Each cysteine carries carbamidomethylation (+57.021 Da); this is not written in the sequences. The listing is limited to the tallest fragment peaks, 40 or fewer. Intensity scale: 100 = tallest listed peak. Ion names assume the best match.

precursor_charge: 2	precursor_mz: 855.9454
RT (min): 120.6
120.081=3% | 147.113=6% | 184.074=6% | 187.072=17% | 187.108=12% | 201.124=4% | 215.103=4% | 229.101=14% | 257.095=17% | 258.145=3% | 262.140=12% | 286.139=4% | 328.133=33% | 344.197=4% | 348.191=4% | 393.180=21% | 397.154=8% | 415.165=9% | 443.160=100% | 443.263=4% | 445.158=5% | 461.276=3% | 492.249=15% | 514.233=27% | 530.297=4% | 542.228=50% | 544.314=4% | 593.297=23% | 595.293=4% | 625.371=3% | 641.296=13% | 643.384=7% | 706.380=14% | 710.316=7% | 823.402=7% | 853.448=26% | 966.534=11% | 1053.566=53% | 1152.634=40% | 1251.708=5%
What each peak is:
147.113 y1
262.140 y2
393.180 y3
492.249 y4
593.297 y5
706.380 y6
853.448 y7
966.534 y8
1053.566 y9
1152.634 y10
1251.708 y11
286.139 ADV internal
348.191 SLF internal
461.276 SLFI internal
120.081 imm F
Matches:
#1 CIADVVSLFITVMDK	0.99
PTMs: only the fixed ones | Molecular formula: C76H127N17O23S2 | Theoretical neutral mass: 1709.8732 Da | Error: +1.8 ppm | Matched intensity: 40% | Bond coverage: 11 of 14 | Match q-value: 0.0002 | Order not fixed by the main ion series: C1-D4

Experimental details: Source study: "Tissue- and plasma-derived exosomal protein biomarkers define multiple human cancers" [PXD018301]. Species listed for the study: Homo sapiens and Mus musculus. The study profiles the proteome of exosomes and exomeres from cancer cell lines, tissue explants, plasma and other bodily fluids to find pan-exosome markers and cancer-specific exosomal protein biomarkers. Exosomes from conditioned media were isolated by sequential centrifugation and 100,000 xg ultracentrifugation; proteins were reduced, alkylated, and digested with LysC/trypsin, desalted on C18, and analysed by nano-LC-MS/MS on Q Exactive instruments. Recorded for this sample: strain: AsPC-1 (pancreatic cancer cell line); material: exosomes from cell culture supernatant; extract: sequential ultracentrifugation, tryptic digest. Peptides were generated by digestion with trypsin. Fragmentation was done with HCD.